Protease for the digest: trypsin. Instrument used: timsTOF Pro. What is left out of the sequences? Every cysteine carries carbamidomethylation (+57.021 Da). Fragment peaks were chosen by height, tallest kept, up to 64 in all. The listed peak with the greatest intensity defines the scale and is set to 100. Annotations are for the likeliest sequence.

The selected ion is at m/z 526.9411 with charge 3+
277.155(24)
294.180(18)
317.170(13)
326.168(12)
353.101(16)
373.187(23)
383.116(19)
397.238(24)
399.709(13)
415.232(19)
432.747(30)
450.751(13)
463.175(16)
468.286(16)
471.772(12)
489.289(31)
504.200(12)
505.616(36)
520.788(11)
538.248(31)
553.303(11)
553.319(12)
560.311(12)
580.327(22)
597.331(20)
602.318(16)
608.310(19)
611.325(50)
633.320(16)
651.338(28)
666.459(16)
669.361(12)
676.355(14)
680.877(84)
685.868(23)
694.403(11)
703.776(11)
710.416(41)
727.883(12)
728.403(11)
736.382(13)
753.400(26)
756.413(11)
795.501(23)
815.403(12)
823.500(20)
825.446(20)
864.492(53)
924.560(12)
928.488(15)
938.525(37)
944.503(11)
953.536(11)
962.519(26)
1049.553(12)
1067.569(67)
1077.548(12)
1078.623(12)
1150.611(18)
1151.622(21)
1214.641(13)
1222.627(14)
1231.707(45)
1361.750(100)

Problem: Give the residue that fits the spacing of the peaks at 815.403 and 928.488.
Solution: Gap: 113.085 | Match: leucine or isoleucine (L/I) | Residue mass: 113.084

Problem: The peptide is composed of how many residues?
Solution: 13 residues long.

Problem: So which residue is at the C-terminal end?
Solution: K = lysine.

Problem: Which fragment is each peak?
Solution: 294.180 y2 | 538.248 y4 | 651.338 y5 | 326.168 y5^2 | 962.519 y8 | 1231.707 y10 | 680.877 y11^2 | 815.403 b7 | 928.488 b8 | 277.155 y2-NH3 | 633.320 y5-H2O | 317.170 y5-H2O^2 | 944.503 y8-H2O | 553.303 b5-CH4SO | 864.492 b8-CH4SO

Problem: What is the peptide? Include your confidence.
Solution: AM(+15.99)ELRPTLIEDFK
Estimated probability: 99%
Also possible: none close

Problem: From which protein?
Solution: Protein AMBP (A0A8C1XZ57, Cyprinus carpio), residues 141 to 153 (shared; other genes: 6).

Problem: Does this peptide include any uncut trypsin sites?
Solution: No site was missed.